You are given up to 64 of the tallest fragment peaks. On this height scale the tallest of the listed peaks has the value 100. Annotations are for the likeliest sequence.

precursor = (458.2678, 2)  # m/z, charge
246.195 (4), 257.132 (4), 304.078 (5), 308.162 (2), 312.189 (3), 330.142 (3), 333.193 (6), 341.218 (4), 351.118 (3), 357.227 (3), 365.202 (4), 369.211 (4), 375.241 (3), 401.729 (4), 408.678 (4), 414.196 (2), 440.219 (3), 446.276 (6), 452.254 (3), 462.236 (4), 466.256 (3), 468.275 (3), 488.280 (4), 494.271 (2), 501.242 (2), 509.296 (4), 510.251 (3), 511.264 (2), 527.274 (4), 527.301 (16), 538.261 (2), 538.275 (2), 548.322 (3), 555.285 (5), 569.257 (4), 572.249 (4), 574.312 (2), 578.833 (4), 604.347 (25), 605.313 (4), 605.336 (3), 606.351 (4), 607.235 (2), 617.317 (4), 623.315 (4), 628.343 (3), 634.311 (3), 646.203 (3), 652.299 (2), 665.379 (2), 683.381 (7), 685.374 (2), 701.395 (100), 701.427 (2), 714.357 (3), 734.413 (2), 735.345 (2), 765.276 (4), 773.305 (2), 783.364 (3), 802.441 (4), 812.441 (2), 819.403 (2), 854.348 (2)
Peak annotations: 333.19 y2 +WK; 446.28 y3 +L; 604.35 y5 +GT; 701.40 y6 +P; 802.44 y7 +T; 401.73 y7^2; 312.19 b3 +LTP; 369.21 b4 +G; 683.38 y6-H2O; 452.25 b5-H2O; 341.22 a4
Likeliest peptide: LTPGTLWK
Confidence in the match: 99%
Also possible: none
Matched intensity: 48%
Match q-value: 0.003
Measured neutral mass: 914.521 Da

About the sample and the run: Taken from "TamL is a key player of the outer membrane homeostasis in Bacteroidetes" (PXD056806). In terms of species, the sample is from Flavobacterium johnsoniae. Recorded for this sample: medium: CYE medium. enzyme=trypsin. These spectra were measured on timsTOF Pro.